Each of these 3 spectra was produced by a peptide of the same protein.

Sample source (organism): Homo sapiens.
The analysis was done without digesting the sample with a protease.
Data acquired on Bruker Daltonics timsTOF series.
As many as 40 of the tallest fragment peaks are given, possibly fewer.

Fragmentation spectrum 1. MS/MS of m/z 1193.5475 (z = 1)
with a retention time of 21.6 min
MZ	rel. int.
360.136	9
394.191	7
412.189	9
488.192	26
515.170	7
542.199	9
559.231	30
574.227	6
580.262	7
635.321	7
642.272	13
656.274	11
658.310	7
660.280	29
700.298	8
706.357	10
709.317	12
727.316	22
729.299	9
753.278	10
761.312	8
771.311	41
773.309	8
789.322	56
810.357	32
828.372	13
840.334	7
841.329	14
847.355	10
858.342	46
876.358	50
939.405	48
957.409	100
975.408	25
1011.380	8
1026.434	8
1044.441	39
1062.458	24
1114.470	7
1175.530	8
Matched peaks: {"y6": 635.321, "y7": 706.357, "b3": 360.136, "b4": 488.192, "b5": 559.231, "b6": 660.280, "b7": 789.322, "b8": 876.358, "b9": 975.408, "b10": 1062.458, "b5-NH3": 542.199, "b6-H2O": 642.272, "b7-H2O": 771.311, "b8-H2O": 858.342, "b9-H2O": 957.409, "b10-H2O": 1044.441, "parent-H2O": 1175.530}
Assignment: TEEQATESVSL
Probability correct: 99%

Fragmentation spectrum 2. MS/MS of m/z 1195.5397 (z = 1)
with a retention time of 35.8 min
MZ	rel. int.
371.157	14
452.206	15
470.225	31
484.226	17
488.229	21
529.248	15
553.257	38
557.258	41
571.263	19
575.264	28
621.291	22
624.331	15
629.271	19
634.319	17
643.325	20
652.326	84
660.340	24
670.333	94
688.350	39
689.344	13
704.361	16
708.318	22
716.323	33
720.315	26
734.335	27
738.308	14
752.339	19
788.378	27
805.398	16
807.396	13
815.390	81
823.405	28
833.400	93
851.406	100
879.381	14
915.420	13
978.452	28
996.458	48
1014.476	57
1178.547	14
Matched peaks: {"y4": 621.291, "y5": 708.318, "y6": 807.396, "b5": 488.229, "b6": 575.264, "b7": 688.350, "b8": 851.406, "b9": 1014.476, "b5-H2O": 470.225, "b6-H2O": 557.258, "b7-H2O": 670.333, "b8-H2O": 833.400, "b9-H2O": 996.458, "a8": 823.405, "b7 M+1": 689.344}
Assignment: ATESVSLYYY
Probability correct: 99%

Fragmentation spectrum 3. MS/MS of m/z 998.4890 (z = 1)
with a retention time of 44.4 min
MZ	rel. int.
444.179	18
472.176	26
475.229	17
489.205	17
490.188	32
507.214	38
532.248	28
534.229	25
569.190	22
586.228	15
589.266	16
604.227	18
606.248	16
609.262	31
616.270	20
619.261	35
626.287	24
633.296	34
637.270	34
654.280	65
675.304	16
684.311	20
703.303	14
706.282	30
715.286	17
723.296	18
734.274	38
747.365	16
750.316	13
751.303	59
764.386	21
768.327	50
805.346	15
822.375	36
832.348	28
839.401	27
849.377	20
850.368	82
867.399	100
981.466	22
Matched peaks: {"y7": 764.386, "b5": 507.214, "b6": 654.280, "b7": 768.327, "b8": 867.399, "y7-NH3": 747.365, "b5-H2O": 489.205, "b5-NH3": 490.188, "b7-H2O": 750.316, "b7-NH3": 751.303, "b8-H2O": 849.377, "b8-NH3": 850.368, "a6": 626.287, "a8": 839.401, "parent-NH3": 981.466, "internal NFNV": 475.229}
Assignment: FSTGNFNVL
Probability correct: 99%

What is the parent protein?
Translocating chain-associated membrane protein 1 (TRAM1, Q15629).

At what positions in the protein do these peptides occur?
TEEQATESVSL (62-72), ATESVSLYYY (66-75), FSTGNFNVL (286-294).

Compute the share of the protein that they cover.
6% (23 of 374 residues).